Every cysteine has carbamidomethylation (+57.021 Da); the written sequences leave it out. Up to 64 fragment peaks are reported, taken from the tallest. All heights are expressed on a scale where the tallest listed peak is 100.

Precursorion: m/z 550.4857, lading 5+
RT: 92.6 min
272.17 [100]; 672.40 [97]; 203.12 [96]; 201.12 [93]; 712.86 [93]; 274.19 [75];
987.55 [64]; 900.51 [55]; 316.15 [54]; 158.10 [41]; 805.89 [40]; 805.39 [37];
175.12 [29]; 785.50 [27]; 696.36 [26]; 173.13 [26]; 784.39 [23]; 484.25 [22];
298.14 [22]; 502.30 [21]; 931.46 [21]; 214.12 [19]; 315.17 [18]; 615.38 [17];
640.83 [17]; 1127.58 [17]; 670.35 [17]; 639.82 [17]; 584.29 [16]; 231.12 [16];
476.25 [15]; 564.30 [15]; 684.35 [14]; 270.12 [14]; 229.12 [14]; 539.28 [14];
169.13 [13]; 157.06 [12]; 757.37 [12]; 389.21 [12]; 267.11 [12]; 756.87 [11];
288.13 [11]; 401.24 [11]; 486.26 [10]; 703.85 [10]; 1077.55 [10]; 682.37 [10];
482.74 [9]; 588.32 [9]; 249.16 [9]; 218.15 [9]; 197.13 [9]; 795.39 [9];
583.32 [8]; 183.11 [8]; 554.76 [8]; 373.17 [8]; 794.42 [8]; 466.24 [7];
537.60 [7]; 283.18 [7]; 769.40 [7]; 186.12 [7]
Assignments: 218.15 y2; 484.25 y4; 583.32 y5; 670.35 y6; 784.39 y7; 931.46 y8; 466.24 y8 2+; 1127.58 y10; 564.30 y10 2+; 231.12 b2; 201.12 y2-NH3; 640.83 y12-NH3 2+; 203.12 a2; 214.12 int(VGG); 283.18 int(PGK); 315.17 int(GGVT)
Leading candidate: MVGGVTPGKGGMEHLGLPVFNSVHEAK
Reliability: probable, 90%
Could also be: n/a
PTMs: none
Precursor mass error: +1.2 ppm
Cleavages seen: 8 of 26
Source protein: Succinate--CoA ligase [ADP-forming] subunit alpha (sucD, Q5LXC5)
Location: 35-61
Residues whose order the peaks leave open: M1-V2, G3-L17, P18-V19, H24-E25, A26-K27

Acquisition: The study's record names Alteromonas macleodii and Ruegeria pomeroyi DSS-3. The sample: strain: DSS-3; material: cells; medium: glucose + acetate. Protein cleavage by trypsin. MS/MS acquired on Orbitrap Fusion.